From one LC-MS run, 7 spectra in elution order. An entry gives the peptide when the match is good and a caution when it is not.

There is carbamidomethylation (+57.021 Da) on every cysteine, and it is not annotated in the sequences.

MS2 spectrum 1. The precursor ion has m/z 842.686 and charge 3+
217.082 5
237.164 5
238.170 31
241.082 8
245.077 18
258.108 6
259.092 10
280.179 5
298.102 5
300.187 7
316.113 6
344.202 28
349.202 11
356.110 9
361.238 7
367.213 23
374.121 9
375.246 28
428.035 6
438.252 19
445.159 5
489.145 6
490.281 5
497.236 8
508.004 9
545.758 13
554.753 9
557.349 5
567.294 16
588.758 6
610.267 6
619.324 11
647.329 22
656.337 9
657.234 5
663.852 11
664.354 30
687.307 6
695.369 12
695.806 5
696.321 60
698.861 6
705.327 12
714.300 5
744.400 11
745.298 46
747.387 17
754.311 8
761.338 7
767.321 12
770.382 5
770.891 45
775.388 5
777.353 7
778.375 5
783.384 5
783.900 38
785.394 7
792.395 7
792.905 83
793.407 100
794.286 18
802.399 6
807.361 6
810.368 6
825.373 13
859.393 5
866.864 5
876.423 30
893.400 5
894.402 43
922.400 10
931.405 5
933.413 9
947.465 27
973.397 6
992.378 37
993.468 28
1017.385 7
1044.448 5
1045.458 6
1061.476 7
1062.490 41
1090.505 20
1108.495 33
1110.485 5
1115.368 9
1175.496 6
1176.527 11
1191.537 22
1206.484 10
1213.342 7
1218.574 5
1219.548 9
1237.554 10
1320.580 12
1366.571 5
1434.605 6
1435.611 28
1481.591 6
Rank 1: K[Label:2H(4)]VEEEQEADEEDVS[Phospho]EEEAESK[Label:2H(4)] (secure, 99%)
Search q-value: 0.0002 | Source protein: Thioredoxin-related transmembrane protein 1 (TMX1, Q9H3N1) | Position in protein: 234-254
Ion assignments: 217.082 is internal-ES, 238.170 is y2, 241.082 is internal-EE-H2O, 245.077 is internal-DE, 258.108 is internal-EQ, 259.092 is internal-EE, 298.102 is internal-EAD-H2O, 316.113 is internal-EAD, 349.202 is y3-H2O, 356.110 is internal-DEE-H2O, 361.238 is b3, 367.213 is y3, 374.121 is internal-DEE, 438.252 is y4, 445.159 is internal-EADE, 489.145 is internal-DEED, 490.281 is b4, 497.236 is y9-H3PO4²⁺, 554.753 is y10-H3PO4²⁺, 567.294 is y5, 619.324 is b5, 747.387 is b6, 807.361 is y7-H2O, 825.373 is y7, 859.393 is b7-NH3, 866.864 is b15-H3PO4²⁺, 876.423 is b7, 894.402 is y8-H3PO4, 931.405 is b16-H3PO4²⁺, 947.465 is b8, 992.378 is y8, 993.468 is y9-H3PO4, 1045.458 is b9-NH3, 1062.490 is b9, 1108.495 is y10-H3PO4, 1191.537 is b10, 1206.484 is y10, 1237.554 is y11-H3PO4, 1320.580 is b11, 1366.571 is y12-H3PO4, 1435.611 is b12, 1481.591 is y13-H3PO4

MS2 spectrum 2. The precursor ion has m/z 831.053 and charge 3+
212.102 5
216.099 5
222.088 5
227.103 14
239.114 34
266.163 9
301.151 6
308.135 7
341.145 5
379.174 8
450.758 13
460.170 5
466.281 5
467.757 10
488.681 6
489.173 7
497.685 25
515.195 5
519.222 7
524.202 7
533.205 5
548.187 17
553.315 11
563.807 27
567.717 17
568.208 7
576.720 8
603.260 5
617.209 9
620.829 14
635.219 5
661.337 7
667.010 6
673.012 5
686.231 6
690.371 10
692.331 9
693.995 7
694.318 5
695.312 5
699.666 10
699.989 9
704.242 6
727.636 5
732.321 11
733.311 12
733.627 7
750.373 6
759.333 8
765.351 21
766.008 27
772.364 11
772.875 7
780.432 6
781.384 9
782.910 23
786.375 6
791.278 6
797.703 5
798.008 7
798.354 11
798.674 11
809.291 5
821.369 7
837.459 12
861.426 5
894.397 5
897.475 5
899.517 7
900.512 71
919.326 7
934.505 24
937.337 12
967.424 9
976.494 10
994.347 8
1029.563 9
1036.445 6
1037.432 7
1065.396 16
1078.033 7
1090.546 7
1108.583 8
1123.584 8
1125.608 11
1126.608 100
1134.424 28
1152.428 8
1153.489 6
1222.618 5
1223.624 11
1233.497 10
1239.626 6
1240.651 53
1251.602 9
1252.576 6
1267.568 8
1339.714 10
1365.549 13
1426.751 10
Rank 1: THS[Phospho]AASSSQGASVNPEPLHSSLDK[Label:2H(4)] (secure, 98%)
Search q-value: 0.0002 | Source protein: Hamartin (TSC1, Q92574) | Position in protein: 519-542
Ion assignments: 212.102 is internal-NP, 216.099 is internal-SQ, 227.103 is internal-PE, 239.114 is b2, 266.163 is y2, 301.151 is internal-SVN, 308.135 is b3-H3PO4, 341.145 is internal-NPE, 379.174 is b4-H3PO4, 450.758 is y8²⁺, 460.170 is b9-H2O²⁺, 466.281 is y4, 488.681 is b10-H2O²⁺, 489.173 is b10-NH3²⁺, 497.685 is b10²⁺, 524.202 is b11-H2O²⁺, 533.205 is b11²⁺, 548.187 is b5, 553.315 is y5, 563.807 is y10²⁺, 567.717 is b12-H2O²⁺, 568.208 is b12-NH3²⁺, 576.720 is b12²⁺, 617.209 is b6-H2O, 620.829 is y11²⁺, 635.219 is b6, 690.371 is y6, 704.242 is b7-H2O, 791.278 is b8-H2O, 809.291 is b8, 900.512 is y8, 919.326 is b9-H2O, 937.337 is b9, 967.424 is b11-H3PO4, 1029.563 is y9, 1065.396 is b11, 1078.033 is y22-H3PO4²⁺, 1108.583 is y10-H2O, 1126.608 is y10, 1134.424 is b12-H2O, 1152.428 is b12, 1223.624 is y11-NH3, 1233.497 is b13-H2O, 1240.651 is y11, 1267.568 is b14-H3PO4, 1339.714 is y12, 1365.549 is b14, 1426.751 is y13

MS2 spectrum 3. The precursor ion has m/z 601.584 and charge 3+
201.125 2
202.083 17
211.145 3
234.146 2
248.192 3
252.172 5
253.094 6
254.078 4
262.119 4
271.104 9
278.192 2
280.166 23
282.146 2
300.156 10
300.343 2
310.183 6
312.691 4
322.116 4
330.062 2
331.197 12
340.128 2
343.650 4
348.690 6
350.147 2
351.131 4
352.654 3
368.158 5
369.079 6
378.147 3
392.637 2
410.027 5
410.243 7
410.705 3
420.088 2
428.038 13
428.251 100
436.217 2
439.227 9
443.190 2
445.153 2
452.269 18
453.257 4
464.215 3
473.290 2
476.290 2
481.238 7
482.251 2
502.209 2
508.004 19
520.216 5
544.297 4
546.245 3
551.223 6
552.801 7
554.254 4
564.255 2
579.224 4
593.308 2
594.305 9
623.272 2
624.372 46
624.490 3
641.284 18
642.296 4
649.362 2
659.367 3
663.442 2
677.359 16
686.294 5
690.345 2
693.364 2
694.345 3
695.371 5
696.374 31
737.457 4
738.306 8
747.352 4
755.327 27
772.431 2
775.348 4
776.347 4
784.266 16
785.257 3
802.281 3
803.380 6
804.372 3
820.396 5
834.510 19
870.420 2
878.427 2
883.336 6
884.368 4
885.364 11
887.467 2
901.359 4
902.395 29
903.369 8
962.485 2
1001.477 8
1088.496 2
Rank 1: DHSPT[Phospho]PSVFNSDEER[Label:13C(6)] (favoured, 70%); DHS[Phospho]PTPSVFNSDEER[Label:13C(6)] (outside chance, 30%)
The doubt is over which residue is modified.
Source protein: Pre-mRNA 3'-end-processing factor FIP1 (FIP1L1, Q6UN15) | Position in protein: 490-504
Ion assignments (first sequence): 253.094 is b2, 310.183 is y2, 322.116 is b3-H2O, 340.128 is b3, 352.654 is b7-H3PO4²⁺, 392.637 is b7-H2O²⁺, 439.227 is y3, 443.190 is y7-NH3²⁺, 520.216 is b5-H3PO4, 554.254 is y4, 623.272 is y5-H2O, 641.284 is y5, 738.306 is y6-NH3, 755.327 is y6, 784.266 is b7-H2O, 802.281 is b7, 803.380 is b8-H3PO4, 883.336 is b8-H2O, 885.364 is y7-NH3, 901.359 is b8, 902.395 is y7, 1001.477 is y8, 1088.496 is y9

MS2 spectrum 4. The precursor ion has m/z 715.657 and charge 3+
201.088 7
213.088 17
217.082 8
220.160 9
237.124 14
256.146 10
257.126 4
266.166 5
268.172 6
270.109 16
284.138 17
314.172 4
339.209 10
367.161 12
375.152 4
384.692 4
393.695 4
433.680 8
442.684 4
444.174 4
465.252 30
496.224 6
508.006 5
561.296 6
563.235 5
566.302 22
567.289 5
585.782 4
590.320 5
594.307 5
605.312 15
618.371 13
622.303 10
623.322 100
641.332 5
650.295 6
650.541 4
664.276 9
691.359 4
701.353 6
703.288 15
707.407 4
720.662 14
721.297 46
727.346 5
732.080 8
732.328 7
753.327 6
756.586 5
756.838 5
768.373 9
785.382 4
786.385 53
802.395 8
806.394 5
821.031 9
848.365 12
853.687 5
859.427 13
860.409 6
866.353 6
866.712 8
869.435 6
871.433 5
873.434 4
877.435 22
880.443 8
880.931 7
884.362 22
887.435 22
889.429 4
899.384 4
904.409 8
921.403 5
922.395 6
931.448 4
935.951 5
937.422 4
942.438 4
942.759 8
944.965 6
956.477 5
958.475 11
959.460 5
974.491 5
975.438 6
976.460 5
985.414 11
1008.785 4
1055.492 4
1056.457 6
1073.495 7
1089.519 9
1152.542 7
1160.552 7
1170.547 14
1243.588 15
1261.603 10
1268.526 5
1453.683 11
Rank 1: ASESSK[Label:2H(4)]PWPDATYGTGS[Phospho]ASR[Label:13C(6)] (probable, 95%)
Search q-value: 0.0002 | Source protein: Thyroid hormone receptor-associated protein 3 (THRAP3, Q9Y2W1) | Position in protein: 216-235
Ion assignments: 213.088 is internal-PD, 217.082 is internal-SE, 220.160 is internal-SK[Label:2H(4)], 256.146 is internal-PW-CO, 268.172 is y2, 270.109 is b3-H2O, 284.138 is internal-PW, 339.209 is y3, 375.152 is b4, 393.695 is y8-H3PO4²⁺, 433.680 is y8-H2O²⁺, 442.684 is y8²⁺, 444.174 is b5-H2O, 465.252 is y5-H3PO4, 496.224 is internal-PWPD, 563.235 is y5, 566.302 is y6-H3PO4, 585.782 is y12-H3PO4²⁺, 594.307 is b6, 622.303 is b12-H2O²⁺, 623.322 is y7-H3PO4, 664.276 is y6, 691.359 is b7, 703.288 is y7-H2O, 721.297 is y7, 727.346 is y14-H3PO4²⁺, 786.385 is y8-H3PO4, 859.427 is b8-H2O, 860.409 is b8-NH3, 866.353 is y8-H2O, 877.435 is b8, 880.443 is y17-H3PO4²⁺, 884.362 is y8, 887.435 is y9-H3PO4, 944.965 is y18-H3PO4²⁺, 956.477 is b9-H2O, 958.475 is y10-H3PO4, 974.491 is b9, 985.414 is y9, 1056.457 is y10, 1073.495 is y11-H3PO4, 1089.519 is b10, 1160.552 is b11, 1170.547 is y12-H3PO4, 1243.588 is b12-H2O, 1261.603 is b12, 1268.526 is y12, 1453.683 is y14-H3PO4

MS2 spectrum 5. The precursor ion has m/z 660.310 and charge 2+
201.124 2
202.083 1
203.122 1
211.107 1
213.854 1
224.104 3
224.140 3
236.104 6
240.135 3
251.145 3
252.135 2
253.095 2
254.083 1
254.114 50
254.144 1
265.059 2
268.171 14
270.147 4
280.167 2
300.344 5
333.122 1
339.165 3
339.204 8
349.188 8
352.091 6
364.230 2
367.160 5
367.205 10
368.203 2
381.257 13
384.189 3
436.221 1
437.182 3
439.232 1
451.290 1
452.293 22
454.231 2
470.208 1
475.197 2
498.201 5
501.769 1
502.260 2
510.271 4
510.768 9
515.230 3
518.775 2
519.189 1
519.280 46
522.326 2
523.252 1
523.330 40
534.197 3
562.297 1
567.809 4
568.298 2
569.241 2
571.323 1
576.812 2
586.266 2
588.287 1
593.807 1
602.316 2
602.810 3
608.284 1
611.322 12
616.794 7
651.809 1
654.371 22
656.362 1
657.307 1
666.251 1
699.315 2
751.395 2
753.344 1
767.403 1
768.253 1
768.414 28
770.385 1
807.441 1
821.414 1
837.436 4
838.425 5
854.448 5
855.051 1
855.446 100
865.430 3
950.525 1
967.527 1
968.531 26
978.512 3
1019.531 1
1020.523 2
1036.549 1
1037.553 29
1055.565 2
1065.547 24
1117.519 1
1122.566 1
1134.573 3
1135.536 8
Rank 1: SPS[Phospho]ISNMAALSR[Label:13C(6)] (secure, 99%)
Source protein: Anaphase-promoting complex subunit 1 (ANAPC1, Q9H1A4) | Position in protein: 341-352
Ion assignments: 201.124 is internal-IS, 202.083 is internal-SN, 251.145 is y2-NH3, 254.114 is b3-H3PO4, 265.059 is internal-PS[Phospho], 268.171 is y2, 333.122 is internal-SNM, 352.091 is b3, 364.230 is y3-NH3, 381.257 is y3, 452.293 is y4, 454.231 is b5-H3PO4, 519.280 is y10-H3PO4²⁺, 523.330 is y5, 534.197 is b5-H2O, 567.809 is y11-H3PO4²⁺, 608.284 is y11-NH3²⁺, 611.322 is p-H3PO4²⁺, 616.794 is y11²⁺, 654.371 is y6, 666.251 is b6, 699.315 is b7-H3PO4, 768.414 is y7, 837.436 is y8-H2O, 838.425 is y8-NH3, 855.446 is y8, 950.525 is y9-H2O, 968.531 is y9, 1037.553 is y10-H3PO4, 1117.519 is y10-H2O, 1135.536 is y10

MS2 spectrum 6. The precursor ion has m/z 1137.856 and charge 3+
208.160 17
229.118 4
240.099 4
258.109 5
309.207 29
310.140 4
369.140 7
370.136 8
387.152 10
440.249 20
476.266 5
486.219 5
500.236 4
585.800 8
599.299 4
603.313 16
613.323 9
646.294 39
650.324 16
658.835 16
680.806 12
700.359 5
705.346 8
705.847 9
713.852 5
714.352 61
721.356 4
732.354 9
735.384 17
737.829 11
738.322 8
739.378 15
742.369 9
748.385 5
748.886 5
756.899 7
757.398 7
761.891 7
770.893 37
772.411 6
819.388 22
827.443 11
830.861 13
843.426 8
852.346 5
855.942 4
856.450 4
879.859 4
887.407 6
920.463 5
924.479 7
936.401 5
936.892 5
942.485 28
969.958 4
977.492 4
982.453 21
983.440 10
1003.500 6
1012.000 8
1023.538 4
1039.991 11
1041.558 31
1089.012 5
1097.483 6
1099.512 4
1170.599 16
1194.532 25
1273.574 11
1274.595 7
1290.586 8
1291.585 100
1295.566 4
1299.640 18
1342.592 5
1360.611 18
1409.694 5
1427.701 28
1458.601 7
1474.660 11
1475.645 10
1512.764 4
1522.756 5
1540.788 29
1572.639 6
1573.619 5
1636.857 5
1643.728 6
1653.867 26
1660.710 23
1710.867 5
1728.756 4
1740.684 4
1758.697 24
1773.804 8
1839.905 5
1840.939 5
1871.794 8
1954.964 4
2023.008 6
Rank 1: K[Label:2H(4)]DIDHETVVEEQIIGENS[Phospho]PPDYSEYMTGK[Label:2H(4)] (secure, 99%)
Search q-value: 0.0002 | Source protein: Transcriptional repressor protein YY1 (YY1, P25490) | Position in protein: 230-258
Ion assignments: 208.160 is y2, 229.118 is internal-DI, 240.099 is internal-EQ-H2O, 258.109 is internal-EQ, 309.207 is y3, 310.140 is internal-PPD, 369.140 is internal-EEQ-H2O, 387.152 is internal-EEQ, 440.249 is y4, 476.266 is b4, 486.219 is internal-VEEQ, 500.236 is internal-EEQI, 585.800 is b10²⁺, 603.313 is y5, 613.323 is b5, 646.294 is y11²⁺, 650.324 is b11²⁺, 680.806 is y12-H3PO4²⁺, 705.346 is b12-H2O²⁺, 705.847 is b12-NH3²⁺, 714.352 is b12²⁺, 732.354 is y6, 737.829 is y13-H3PO4²⁺, 742.369 is b6, 761.891 is b13-H2O²⁺, 770.893 is b13²⁺, 819.388 is y7, 827.443 is b14²⁺, 830.861 is y15-H3PO4²⁺, 843.426 is b7, 855.942 is b15²⁺, 856.450 is b15²⁺ 13C, 879.859 is y15²⁺, 887.407 is y16-H3PO4²⁺, 920.463 is b16²⁺, 924.479 is b8-H2O, 936.401 is y16²⁺, 942.485 is b8, 977.492 is b17²⁺, 982.453 is y8, 1012.000 is b18-H3PO4²⁺, 1023.538 is b9-H2O, 1041.558 is b9, 1097.483 is y9, 1170.599 is b10, 1194.532 is y10, 1273.574 is y11-H2O, 1291.585 is y11, 1299.640 is b11, 1360.611 is y12-H3PO4, 1409.694 is b12-H2O, 1427.701 is b12, 1458.601 is y12, 1474.660 is y13-H3PO4, 1522.756 is b13-H2O, 1540.788 is b13, 1572.639 is y13, 1636.857 is b14-NH3, 1653.867 is b14, 1660.710 is y15-H3PO4, 1710.867 is b15, 1740.684 is y15-H2O, 1758.697 is y15, 1773.804 is y16-H3PO4, 1839.905 is b16, 1871.794 is y16, 2023.008 is b18-H3PO4

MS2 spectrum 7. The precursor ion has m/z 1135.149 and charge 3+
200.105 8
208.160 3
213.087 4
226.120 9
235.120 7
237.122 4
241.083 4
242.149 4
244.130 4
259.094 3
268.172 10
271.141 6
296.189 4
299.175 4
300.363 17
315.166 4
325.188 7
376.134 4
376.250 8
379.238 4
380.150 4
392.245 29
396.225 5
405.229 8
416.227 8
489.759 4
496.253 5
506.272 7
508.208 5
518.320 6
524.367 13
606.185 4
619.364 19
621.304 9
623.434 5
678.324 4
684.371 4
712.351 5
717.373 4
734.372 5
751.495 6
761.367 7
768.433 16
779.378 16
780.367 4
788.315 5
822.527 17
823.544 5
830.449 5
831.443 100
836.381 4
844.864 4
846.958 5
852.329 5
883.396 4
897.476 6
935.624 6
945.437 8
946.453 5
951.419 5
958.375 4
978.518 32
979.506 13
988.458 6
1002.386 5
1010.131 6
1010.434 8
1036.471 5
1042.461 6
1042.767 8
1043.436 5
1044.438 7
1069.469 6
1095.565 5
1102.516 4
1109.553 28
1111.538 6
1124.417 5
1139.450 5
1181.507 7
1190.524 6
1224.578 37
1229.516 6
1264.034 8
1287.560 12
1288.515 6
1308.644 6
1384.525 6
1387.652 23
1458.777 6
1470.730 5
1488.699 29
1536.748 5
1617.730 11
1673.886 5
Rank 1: ASDPHLGTPS[Phospho]PEDCELETYDMFPDTIHSR[Label:13C(6)] (probable, 95%)
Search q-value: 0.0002 | Source protein: Mitogen-activated protein kinase kinase kinase kinase 2 (MAP4K2, Q12851) | Position in protein: 289-317
Ion assignments: 213.087 is internal-DP, 235.120 is internal-PH, 268.172 is y2, 380.150 is internal-TYD, 405.229 is y3, 416.227 is y7²⁺, 489.759 is y8²⁺, 506.272 is internal-PHLGT, 508.208 is b5, 518.320 is y4, 606.185 is internal-PS[Phospho]PED, 619.364 is y5, 621.304 is b6, 678.324 is b7, 717.373 is y6-NH3, 761.367 is b8-H2O, 779.378 is b8, 788.315 is b15-H3PO4²⁺, 831.443 is y7, 844.864 is b16-H3PO4²⁺, 945.437 is b10-H3PO4, 958.375 is b17²⁺, 978.518 is y8, 1010.434 is y16²⁺, 1043.436 is b10, 1044.438 is b10 13C, 1109.553 is y9, 1224.578 is y10, 1264.034 is y21-H3PO4²⁺, 1384.525 is b13, 1387.652 is y11, 1488.699 is y12, 1617.730 is y13

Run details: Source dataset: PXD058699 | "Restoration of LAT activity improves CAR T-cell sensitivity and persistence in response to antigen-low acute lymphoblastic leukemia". Origin (species): Homo sapiens. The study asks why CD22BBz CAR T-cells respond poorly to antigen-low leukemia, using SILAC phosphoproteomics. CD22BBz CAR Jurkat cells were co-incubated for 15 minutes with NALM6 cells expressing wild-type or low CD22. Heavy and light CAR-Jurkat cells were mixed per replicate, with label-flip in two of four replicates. The peptides result from digestion with trypsin. Instrument and fragmentation method: Q Exactive HF-X, HCD.